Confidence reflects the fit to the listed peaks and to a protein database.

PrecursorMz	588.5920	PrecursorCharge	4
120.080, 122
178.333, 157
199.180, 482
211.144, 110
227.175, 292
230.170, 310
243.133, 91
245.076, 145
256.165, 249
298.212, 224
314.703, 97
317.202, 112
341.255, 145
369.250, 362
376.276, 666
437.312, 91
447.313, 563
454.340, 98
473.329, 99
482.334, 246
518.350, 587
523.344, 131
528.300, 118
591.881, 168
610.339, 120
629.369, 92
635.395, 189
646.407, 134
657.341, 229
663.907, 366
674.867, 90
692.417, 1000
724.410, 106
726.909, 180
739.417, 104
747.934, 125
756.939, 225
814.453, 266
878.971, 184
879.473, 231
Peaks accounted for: y12^2+ at 692.417; y1 at 376.276; y3 at 518.350; y2 at 447.313; a2 at 199.180; y11^2+ at 663.907; b4 at 369.250; intact tag at 230.170; b2 at 227.175; y14^2+ at 814.453; int LAA at 256.165; b5 at 482.334; y15^2+ isotope at 879.473; y13^2+ at 756.939; b3 at 298.212; y10^2+ at 635.395; y15^2+ at 878.971; y9^2+ at 591.881; int ED at 245.076; a4 at 341.255; y4 at 646.407; y13-18^2+ at 747.934; int PL at 211.144; a5 at 454.340; int LE at 243.133
Matches:
1. LLAALLEDEGGSGRPLLQAAK[TMT6plex] (0.99)
Theoretical neutral mass: 2350.3423 Da | Mass error: -1.4 ppm | Explained intensity: 80% | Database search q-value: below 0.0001 | Protein match: Talin-1 (TLN1, Q9Y490) | Stretches of unproven order: G13-L17

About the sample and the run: Derived from Homo sapiens. Experimental condition: material: cultured cells. Protein cleavage by trypsin. Mass spectrometer Orbitrap Fusion Lumos, fragmentation HCD.